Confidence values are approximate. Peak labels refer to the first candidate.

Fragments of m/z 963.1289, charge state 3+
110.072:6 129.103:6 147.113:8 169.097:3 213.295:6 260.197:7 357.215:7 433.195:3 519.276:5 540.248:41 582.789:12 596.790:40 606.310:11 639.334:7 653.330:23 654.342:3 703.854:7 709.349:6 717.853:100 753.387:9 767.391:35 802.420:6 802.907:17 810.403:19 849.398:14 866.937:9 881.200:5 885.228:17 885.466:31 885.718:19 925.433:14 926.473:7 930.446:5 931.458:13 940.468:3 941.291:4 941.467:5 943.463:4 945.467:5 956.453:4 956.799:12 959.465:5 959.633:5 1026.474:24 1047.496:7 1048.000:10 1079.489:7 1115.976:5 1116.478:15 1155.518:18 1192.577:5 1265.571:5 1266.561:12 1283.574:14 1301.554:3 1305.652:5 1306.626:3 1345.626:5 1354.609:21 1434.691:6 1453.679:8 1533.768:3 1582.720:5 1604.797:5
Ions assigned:
717.853: b12^2
540.248: b9^2
596.790: b10^2
767.391: b13^2
1026.474: y10
653.330: b11^2
1354.609: y13
810.403: y8
1155.518: y11
802.907: b14^2
1283.574: y12
925.433: y9
931.458: b16^2
1266.561: y12-NH3
606.310: y6
753.387: y7
866.937: b15^2
1453.679: y14
147.113: y1
1079.489: b9
357.215: y3-H2O
260.197: y2
1434.691: b12
129.103: y1-H2O
709.349: b12-NH3^2
110.072: immonium H
1305.652: b11
519.276: y5
1582.720: y15
1192.577: b10
1265.571: y12-H2O
1604.797: b14
433.195: b7^2
1533.768: b13
Proposed peptide: NENVDRHVDLLEVAQETDGFSGSDLK
Confidence: 0.99
Alternative assignments: none close
Chemical formula: C121H191N35O47
Calculated monoisotopic mass: 2886.3632 Da
Mass error: +0.6 ppm
Matched intensity: 69%
Cleavages seen: 16 of 25
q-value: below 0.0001
Protein: Outer mitochondrial transmembrane helix translocase (Atad1, Q9D5T0)
Location: 275-300
Species: Mus musculus
Neutral mass: 2886.365 Da

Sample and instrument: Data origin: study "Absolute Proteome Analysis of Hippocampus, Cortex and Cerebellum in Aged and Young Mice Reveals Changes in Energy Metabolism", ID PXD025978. The biological source of the sample is Mus musculus. Recorded for this sample: strain: C57BL/10J; extract: SDS lysate, MED FASP LysC and trypsin digest. The digestion used trypsin. Setup: Q Exactive HF, HCD.